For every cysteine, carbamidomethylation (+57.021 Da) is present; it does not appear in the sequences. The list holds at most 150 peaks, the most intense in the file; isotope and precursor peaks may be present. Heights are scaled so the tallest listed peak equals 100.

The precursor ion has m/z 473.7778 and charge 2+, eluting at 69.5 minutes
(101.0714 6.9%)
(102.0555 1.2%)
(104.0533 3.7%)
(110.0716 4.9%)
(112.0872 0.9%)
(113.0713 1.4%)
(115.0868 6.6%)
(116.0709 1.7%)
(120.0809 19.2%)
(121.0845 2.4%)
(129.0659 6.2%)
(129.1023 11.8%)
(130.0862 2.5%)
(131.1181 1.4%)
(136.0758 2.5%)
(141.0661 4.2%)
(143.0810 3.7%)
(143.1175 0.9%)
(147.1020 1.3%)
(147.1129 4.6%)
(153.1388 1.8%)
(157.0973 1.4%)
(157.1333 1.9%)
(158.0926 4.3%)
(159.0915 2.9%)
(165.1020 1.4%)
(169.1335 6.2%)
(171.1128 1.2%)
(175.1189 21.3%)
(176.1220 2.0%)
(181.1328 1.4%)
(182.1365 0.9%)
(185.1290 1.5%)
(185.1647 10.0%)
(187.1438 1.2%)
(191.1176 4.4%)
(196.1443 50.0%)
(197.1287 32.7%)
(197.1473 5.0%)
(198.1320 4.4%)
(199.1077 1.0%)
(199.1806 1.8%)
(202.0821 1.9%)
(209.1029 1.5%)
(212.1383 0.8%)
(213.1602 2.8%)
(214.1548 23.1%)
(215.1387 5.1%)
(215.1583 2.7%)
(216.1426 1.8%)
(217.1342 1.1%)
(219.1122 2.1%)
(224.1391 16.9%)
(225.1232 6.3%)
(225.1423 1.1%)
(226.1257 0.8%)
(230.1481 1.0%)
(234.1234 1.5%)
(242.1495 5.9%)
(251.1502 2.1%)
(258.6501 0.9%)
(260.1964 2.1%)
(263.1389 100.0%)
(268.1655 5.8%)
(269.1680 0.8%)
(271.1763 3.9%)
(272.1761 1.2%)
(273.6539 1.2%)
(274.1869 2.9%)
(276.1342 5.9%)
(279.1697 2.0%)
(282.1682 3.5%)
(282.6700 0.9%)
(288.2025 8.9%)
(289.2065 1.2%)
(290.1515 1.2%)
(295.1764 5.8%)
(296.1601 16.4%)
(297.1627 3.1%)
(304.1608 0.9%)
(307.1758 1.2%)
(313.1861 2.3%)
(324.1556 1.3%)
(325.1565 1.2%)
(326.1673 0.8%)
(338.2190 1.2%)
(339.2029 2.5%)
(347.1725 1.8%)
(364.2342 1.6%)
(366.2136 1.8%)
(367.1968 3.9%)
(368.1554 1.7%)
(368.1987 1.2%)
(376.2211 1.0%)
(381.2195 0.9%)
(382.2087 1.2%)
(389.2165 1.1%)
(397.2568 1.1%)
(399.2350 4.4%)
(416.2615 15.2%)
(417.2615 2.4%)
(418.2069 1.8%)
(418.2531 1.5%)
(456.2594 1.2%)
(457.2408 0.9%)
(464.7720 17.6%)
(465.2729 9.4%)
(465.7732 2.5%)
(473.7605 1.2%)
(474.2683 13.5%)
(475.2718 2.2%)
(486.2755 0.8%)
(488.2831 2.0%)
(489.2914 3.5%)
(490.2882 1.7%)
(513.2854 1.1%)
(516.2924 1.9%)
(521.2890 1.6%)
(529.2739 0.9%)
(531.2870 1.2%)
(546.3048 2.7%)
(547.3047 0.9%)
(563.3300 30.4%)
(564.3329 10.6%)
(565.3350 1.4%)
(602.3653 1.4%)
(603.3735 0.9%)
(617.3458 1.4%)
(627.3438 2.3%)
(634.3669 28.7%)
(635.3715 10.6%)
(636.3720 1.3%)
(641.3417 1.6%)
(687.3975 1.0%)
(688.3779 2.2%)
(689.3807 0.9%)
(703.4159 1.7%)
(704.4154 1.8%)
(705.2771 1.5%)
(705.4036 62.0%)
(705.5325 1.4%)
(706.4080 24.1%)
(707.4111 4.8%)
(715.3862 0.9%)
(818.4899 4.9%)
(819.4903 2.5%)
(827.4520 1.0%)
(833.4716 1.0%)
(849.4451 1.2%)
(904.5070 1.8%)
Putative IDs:
#1 QLAAFQLR, probability 99%
Modified residues: none
Molecular formula: C43H71N13O11
Theoretical neutral mass: 945.5396 Da
Precursor mass error: +1.5 ppm
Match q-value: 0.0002
Protein: Trichohyalin-plectin-homology domain-containing protein (CHLRE_02g078550v5, A0A2K3E0E3)
Taxon: Chlamydomonas reinhardtii
Neutral mass: 945.541 Da
Stretches of unproven order: none
Peak labels:
a1: 101.0714
imm(R-17): 112.0872
internal AA-28: 115.0868
imm(F): 120.0809
imm(F) 13C: 121.0845
internal AA: 143.0810
internal LA-28: 157.1333
y1-17: 158.0926
y1: 175.1189
y1 13C: 176.1220
internal LA: 185.1290
internal AF-28: 191.1176
a2: 214.1548
a2 13C: 215.1583
internal AF: 219.1122
b2-18: 224.1391
b2-17: 225.1232
b2-18 13C: 225.1423
b2-17 13C: 226.1257
b2: 242.1495
y2-17: 271.1763
y4-17(2+): 273.6539
internal FQ: 276.1342
y4(2+): 282.1682
y4(2+) 13C: 282.6700
y2: 288.2025
y2 13C: 289.2065
internal AAF: 290.1515
b3-18: 295.1764
b3-17: 296.1601
b3-17 13C: 297.1627
b3: 313.1861
internal AFQ: 347.1725
b4-18: 366.2136
b4-17: 367.1968
b4-17 13C: 368.1987
internal FQL: 389.2165
y3-17: 399.2350
y3: 416.2615
y3 13C: 417.2615
internal AAFQ: 418.2069
precursor-18(2+): 464.7720
precursor-18(2+) 13C: 465.2729
precursor-18(2+) 13C2: 465.7732
b5-18: 513.2854
b5: 531.2870
y4-17: 546.3048
y4-17 13C: 547.3047
y4: 563.3300
y4 13C: 564.3329
y4 13C2: 565.3350
y5-17: 617.3458
y5: 634.3669
y5 13C: 635.3715
y5 13C2: 636.3720
b6-18: 641.3417
y6-17: 688.3779
y6-17 13C: 689.3807
y6: 705.4036
y6 13C: 706.4080
y6 13C2: 707.4111
y7: 818.4899
y7 13C: 819.4903

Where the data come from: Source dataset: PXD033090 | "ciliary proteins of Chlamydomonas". Species of origin: Chlamydomonas reinhardtii. Cilia isolated by pH shock deciliation and sucrose gradient; RIPA lysis, acetone precipitation, reduction/alkylation, trypsin digestion in SDC; nano-LC C18 (EASY-nLC1200) on Q Exactive HF-X, DDA top 20 HCD; label-free quantification. Experimental condition: strain: 21gr (CC-1690, mt+); genotype: wild type; material: cilia. Digestion enzyme: trypsin. Spectra were acquired by HCD fragmentation.